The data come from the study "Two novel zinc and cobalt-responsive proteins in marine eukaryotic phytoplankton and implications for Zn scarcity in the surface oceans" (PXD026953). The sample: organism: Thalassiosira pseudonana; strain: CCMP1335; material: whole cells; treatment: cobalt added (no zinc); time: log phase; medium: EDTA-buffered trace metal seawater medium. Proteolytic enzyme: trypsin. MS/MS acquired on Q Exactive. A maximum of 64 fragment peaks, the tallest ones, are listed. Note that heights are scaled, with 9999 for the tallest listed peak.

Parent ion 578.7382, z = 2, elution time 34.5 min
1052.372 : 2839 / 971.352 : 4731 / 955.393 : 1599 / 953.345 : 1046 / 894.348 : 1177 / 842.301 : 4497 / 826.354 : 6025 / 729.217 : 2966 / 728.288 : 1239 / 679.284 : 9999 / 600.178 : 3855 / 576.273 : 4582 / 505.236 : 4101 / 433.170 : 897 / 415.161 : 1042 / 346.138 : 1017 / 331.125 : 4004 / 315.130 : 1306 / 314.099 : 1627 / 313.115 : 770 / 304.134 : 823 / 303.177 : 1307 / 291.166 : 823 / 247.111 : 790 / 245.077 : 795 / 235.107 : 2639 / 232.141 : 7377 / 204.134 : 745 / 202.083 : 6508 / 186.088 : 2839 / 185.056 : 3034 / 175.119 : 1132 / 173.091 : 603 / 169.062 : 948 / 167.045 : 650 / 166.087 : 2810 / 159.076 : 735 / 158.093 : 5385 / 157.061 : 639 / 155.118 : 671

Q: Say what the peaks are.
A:
y_1-NH3	158.093
int. GT	159.076
y_1	175.119
b_2-NH3	185.056
b_2	202.083
y_2	232.141
b_3-H2O	313.115
b_3-NH3	314.099
b_3	331.125
y_5	505.236
y_6	576.273
y_7	679.284
y_8	826.354
y_9	955.393

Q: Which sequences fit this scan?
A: {"SNEFCAGTDGR": "99%"}

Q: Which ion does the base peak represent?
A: The ion at m/z 679.284 is y_7, corresponding to the last 7 residues (CAGTDGR), charge 1+.

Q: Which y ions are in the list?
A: y1, y2, y5, y6, y7, y8 and y9.

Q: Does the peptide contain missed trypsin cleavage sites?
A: Count: 0.